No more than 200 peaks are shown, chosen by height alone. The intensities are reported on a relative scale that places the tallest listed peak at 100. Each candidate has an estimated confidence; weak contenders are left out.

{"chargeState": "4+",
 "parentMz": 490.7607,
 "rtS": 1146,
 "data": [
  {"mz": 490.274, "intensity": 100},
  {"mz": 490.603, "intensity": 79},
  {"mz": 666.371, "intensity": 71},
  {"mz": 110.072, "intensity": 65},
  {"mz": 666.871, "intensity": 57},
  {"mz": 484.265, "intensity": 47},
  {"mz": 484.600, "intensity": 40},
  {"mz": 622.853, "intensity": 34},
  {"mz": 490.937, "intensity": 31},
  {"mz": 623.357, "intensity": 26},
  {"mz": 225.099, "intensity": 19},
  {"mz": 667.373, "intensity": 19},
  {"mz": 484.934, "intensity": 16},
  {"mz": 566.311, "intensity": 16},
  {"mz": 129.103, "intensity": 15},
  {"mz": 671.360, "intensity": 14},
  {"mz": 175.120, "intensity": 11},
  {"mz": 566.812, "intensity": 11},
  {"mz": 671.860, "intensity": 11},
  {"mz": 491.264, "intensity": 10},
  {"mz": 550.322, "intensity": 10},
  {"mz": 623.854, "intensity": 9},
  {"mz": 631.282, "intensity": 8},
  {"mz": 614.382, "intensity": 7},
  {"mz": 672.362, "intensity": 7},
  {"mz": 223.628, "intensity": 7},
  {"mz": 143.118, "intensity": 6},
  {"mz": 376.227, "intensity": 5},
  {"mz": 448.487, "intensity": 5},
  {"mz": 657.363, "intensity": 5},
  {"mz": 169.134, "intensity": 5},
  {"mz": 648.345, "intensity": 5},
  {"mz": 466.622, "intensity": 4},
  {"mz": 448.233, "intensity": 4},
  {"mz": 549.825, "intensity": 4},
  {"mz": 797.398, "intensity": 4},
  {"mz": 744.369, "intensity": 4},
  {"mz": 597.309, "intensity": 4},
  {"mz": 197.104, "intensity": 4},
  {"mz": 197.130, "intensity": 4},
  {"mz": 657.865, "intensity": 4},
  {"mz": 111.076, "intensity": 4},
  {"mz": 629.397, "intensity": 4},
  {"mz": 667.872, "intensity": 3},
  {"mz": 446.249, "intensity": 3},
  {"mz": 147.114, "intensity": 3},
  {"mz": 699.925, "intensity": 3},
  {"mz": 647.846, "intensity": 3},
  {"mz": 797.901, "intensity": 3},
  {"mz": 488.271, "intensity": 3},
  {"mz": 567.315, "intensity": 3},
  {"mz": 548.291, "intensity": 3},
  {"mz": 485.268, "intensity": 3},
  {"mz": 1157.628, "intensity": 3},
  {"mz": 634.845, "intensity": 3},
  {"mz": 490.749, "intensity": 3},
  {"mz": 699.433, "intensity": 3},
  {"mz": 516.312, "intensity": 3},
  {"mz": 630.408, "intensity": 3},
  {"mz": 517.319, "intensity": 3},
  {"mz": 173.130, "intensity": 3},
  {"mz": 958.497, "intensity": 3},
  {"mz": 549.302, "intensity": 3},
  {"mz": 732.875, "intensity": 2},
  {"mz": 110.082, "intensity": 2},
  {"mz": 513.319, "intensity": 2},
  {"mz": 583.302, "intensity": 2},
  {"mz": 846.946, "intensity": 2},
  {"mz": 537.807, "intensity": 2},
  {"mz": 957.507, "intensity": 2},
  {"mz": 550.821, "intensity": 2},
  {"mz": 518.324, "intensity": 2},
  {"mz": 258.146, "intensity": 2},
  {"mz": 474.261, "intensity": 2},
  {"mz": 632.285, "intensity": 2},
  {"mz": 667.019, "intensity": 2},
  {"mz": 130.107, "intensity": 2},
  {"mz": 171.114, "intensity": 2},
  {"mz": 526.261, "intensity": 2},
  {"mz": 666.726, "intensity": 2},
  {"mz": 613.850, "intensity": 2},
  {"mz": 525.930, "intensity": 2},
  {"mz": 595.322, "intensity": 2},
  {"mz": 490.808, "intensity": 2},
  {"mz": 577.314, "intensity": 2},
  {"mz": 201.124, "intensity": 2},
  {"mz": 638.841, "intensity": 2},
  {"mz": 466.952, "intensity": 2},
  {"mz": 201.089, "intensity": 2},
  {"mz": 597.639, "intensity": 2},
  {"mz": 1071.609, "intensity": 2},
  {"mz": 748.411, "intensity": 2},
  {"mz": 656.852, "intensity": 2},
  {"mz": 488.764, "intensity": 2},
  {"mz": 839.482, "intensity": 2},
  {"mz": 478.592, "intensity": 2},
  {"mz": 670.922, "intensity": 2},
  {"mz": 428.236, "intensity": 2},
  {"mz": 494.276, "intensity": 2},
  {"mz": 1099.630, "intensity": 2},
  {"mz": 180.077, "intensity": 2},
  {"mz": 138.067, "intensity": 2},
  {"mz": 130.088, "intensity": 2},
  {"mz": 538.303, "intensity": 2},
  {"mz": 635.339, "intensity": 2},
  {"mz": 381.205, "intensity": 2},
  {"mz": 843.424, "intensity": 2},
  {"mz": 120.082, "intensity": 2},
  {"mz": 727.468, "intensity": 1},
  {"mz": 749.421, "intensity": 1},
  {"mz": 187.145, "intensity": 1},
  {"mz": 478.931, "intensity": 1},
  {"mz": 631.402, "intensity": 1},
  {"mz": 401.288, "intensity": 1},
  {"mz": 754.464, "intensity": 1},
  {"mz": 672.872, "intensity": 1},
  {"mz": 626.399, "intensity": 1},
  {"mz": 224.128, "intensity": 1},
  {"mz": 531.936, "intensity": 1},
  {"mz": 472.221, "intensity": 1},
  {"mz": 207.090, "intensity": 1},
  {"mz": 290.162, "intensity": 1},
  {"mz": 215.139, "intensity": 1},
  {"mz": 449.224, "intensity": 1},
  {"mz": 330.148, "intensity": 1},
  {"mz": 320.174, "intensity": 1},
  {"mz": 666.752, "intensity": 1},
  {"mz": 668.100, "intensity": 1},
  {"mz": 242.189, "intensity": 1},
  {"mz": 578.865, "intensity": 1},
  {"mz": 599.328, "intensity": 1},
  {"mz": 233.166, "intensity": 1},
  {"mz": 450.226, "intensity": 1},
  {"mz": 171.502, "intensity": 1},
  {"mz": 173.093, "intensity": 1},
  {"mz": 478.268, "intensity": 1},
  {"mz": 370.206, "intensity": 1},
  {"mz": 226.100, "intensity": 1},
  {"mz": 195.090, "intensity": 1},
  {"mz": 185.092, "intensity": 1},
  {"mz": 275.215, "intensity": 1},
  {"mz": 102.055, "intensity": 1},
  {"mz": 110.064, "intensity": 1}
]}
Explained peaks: y1 +R = 175.120 | y7 = 843.424 | y10++ +GKH = 583.302 | y13++ +EAV = 732.875 | y14++ +E = 797.398 | y14+++ = 531.936 | y16+++ +PV = 597.309 | y16++++ = 448.233 | b2 +AV = 171.114 | b5-H2O = 478.268 | a2 = 143.118 | imm. E = 102.055 | imm. H = 110.072 | imm. H iso1 = 111.076 | y16++++ iso1 = 448.487 | y16+++ iso1 = 597.639 | y14++ iso1 = 797.901
Match: AVPVEEAVGKHALHDMTR
ID confidence: fairly high
Molecular formula: C84H138N26O26S
Precursor error: +7.2 ppm
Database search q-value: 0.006
Species: Nitratidesulfovibrio vulgaris
Precursor neutral mass: 1959.014 Da

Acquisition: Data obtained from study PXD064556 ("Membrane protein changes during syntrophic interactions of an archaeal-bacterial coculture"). The study covers Nitratidesulfovibrio vulgaris str. Hildenborough and Methanococcus maripaludis S2. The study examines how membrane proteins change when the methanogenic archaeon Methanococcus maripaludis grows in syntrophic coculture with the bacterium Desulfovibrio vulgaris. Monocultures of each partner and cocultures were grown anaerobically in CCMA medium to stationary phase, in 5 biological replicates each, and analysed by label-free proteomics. Sample conditions: material: whole cells; medium: CCMA medium, anaerobic, 37 °C; time: stationary phase. Digestion was done with trypsin. Recorded with HCD fragmentation (instrument: Orbitrap Exploris 480).